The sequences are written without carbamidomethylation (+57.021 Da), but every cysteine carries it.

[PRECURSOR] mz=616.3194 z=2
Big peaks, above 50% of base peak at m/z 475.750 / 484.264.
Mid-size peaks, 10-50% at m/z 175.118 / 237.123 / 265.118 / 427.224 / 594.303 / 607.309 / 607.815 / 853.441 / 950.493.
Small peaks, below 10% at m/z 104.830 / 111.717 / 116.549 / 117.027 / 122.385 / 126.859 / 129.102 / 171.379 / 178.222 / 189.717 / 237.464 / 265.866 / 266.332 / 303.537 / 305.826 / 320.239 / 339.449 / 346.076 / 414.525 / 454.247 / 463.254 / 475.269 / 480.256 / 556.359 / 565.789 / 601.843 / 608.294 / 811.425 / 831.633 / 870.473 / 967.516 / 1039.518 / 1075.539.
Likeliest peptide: TYPPHRAFSR (prob. 0.99)
Formula: C56H82N18O14
Theoretical neutral mass: 1230.6258 Da
Precursor mass error: -1.3 ppm
Share of listed intensity explained: 68%
Cleavages seen: 5 of 9
Observed mass: 1230.624 Da
Ions assigned:
y8-NH3 2+	475.750
y8 2+	484.264
a2	237.123
parent-H2O 2+ isotope	607.815
parent-H2O 2+	607.309
y1	175.118
b2	265.118
y8-NH3	950.493
y7-NH3 2+	427.224
y7-NH3	853.441
y9 2+	565.789
y8	967.516
y4	480.256
y7	870.473
b9-H2O	1039.518

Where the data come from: Experimental condition: run type: standard. Spectra were acquired by HCD fragmentation. The peptides are synthetic standards.